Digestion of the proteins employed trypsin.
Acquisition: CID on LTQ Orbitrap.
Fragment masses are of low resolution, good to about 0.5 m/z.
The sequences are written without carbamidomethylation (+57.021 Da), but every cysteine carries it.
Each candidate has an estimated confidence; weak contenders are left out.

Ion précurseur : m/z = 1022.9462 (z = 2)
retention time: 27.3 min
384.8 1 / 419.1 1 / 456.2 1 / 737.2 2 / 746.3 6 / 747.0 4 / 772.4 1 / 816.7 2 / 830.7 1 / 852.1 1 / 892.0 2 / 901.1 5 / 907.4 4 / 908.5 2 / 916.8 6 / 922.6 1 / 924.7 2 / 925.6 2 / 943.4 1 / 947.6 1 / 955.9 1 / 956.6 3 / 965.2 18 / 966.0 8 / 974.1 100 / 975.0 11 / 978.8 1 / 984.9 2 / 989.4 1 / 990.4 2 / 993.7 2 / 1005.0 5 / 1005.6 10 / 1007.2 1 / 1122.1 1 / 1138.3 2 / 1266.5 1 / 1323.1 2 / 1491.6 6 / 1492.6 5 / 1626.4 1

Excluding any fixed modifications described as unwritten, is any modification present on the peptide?
Yes, it is modified: phosphorylation on S5.

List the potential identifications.
DEAAS[Phospho]PGAKDTSLSSEGNTK (0.99)

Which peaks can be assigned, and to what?
419.1 (y4); 456.2 (b5-98); 737.2 (y15-18^2); 746.3 (y15^2); 816.7 (y17-98^2); 907.4 (b9); 908.5 (b9 iso1); 916.8 (y19-98^2); 965.2 (y19^2); 974.1 (prec-98^2); 1138.3 (y11); 1491.6 (y15); 1492.6 (y15 iso1)

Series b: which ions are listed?
b9.

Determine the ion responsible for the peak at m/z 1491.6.
m/z 1491.6 is y15: the last 15 residues (PGAKDTSLSSEGNTK), charge 1+.

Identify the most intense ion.
The ion at m/z 974.1 is prec-98^2, corresponding to the whole peptide after loss of phosphoric acid.